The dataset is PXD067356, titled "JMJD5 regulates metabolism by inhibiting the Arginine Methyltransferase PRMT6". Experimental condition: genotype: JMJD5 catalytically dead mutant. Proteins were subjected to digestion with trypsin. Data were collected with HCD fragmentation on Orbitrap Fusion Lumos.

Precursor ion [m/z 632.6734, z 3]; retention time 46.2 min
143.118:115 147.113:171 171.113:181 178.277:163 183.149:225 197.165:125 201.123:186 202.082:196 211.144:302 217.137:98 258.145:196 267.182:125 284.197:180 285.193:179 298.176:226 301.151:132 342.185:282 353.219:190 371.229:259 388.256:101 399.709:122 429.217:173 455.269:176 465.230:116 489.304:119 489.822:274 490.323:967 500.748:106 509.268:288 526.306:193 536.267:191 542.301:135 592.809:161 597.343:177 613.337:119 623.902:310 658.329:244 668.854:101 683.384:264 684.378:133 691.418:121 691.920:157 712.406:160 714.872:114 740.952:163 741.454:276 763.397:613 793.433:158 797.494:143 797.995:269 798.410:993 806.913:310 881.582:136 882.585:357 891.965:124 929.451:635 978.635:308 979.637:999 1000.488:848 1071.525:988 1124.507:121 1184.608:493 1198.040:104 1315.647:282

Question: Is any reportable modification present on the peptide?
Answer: Yes: deamidation on N12.

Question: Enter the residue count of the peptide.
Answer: The peptide has 19 residues.

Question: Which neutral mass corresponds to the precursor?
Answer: That works out to 1894.998 Da: (m/z − 1.00728) × 3.

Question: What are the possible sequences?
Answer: LGISPLMLAAMN(+0.98)GHTAAVK
Estimated confidence: firm
Close rivals: none in contention

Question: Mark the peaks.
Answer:
798.410 y8
1071.525 y11
1000.488 y10
929.451 y9
763.397 y15^2
1184.608 y12
806.913 y16^2
211.144 internal PL
342.185 internal PLM
1315.647 y13
683.384 y7
371.229 b4
658.329 y13^2
298.176 internal ISP
183.149 internal PL-CO
258.145 internal GIS
526.306 internal PLMLA
536.267 y11^2
353.219 b4-H2O
201.123 internal IS
171.113 b2
284.197 b3
597.343 internal PLMLAA
455.269 internal PLML
429.217 internal SPLM
147.113 y1
592.809 y12^2
712.406 b7
891.965 y18^2
399.709 y8^2
489.304 y5
465.230 y9^2
143.118 a2
714.872 y14^2
500.748 y10^2
388.256 y4

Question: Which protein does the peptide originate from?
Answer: Ankyrin repeat domain-containing protein 17 (ANKRD17, O75179, Homo sapiens), residues 1217 to 1235; it is shared, with other genes numbering 1.

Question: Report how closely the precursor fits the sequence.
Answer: Error -1.3 ppm vs. calculated m/z 632.6742.